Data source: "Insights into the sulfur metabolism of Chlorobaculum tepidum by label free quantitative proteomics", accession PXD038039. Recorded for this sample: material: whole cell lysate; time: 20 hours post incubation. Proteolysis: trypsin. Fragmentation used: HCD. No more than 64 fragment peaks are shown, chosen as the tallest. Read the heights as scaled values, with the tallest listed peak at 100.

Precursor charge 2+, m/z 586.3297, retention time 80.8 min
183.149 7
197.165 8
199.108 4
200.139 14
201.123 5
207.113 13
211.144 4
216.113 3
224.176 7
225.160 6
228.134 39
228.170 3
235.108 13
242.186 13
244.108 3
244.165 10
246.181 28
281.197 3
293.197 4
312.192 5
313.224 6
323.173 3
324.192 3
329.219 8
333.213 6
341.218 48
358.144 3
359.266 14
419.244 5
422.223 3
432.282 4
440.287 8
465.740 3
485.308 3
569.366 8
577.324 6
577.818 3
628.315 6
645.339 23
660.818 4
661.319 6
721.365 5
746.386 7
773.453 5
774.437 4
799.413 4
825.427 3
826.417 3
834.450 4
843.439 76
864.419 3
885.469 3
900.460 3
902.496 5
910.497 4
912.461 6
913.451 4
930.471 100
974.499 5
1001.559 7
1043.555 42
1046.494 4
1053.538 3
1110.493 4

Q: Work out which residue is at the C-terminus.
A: R, that is, arginine.

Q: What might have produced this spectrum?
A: KLSPTPEMIR
Chance of being right: 99%
Alternative assignments: none

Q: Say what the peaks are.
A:
419.244  y3
645.339  y5
323.173  y5²⁺
746.386  y6
843.439  y7
422.223  y7²⁺
930.471  y8
465.740  y8²⁺
1043.555  y9
242.186  b2
329.219  b3
628.315  y5-NH3
825.427  y7-H2O
826.417  y7-NH3
912.461  y8-H2O
913.451  y8-NH3
224.176  b2-H2O
225.160  b2-NH3
312.192  b3-NH3
577.324  precursor-H2O²⁺
577.818  precursor-NH3²⁺
199.108  int(PT)
201.123  int(LS)
358.144  int(PEM)

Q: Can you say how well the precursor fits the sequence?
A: Against the calculated m/z of 586.3288, the error is +1.5 ppm.

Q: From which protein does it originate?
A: P840 reaction center 17 kDa protein (pscD, Q8KEP5), residues 59 to 68.

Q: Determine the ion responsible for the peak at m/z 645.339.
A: The ion at m/z 645.339 is y5, corresponding to the last 5 residues (PEMIR), charge 1+.

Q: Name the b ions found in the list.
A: b2 and b3.